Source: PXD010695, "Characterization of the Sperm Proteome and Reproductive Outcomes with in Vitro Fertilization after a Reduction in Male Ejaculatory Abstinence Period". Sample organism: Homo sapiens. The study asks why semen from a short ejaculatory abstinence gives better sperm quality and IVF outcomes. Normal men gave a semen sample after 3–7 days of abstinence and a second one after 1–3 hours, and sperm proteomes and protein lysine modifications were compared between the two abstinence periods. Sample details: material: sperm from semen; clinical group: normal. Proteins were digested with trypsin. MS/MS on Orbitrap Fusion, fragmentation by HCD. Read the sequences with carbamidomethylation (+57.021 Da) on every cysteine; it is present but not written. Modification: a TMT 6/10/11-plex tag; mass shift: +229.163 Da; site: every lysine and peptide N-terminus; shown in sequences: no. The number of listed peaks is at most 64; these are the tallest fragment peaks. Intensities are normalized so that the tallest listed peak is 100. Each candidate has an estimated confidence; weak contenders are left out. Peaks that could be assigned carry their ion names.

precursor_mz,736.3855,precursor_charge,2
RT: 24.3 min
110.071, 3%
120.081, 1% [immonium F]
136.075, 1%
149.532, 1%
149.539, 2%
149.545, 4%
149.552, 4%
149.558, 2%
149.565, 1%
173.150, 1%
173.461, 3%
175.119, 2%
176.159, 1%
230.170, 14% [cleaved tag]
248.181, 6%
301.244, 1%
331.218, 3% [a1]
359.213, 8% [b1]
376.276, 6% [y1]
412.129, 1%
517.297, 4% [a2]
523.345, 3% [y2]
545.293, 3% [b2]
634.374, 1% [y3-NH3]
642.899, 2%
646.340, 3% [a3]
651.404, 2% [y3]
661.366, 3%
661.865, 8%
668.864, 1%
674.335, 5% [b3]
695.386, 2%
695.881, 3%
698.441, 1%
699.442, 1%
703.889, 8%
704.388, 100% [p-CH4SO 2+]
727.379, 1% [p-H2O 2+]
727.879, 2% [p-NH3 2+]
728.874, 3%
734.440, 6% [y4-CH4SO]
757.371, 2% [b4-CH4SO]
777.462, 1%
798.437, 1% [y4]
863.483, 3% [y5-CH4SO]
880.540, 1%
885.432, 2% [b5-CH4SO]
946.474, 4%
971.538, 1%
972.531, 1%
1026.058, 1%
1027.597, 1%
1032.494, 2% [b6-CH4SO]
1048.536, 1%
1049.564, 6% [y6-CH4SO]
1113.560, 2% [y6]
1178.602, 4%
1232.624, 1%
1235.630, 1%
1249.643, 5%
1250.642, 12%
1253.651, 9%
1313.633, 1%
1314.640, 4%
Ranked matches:
#1 EWEM[Oxidation]QFK (0.99)
Molecular formula: C62[13C]8H104N12[15N]2O18S | Mass error: -1.2 ppm | Backbone bonds with an ion: 6 of 6 | Protein: Membrane-associated progesterone receptor component 2 (PGRMC2, O15173) | Position in protein: 185-191 | Protein's organism: Homo sapiens | Neutral mass: 1470.756 Da | Order not fixed by the main ion series: none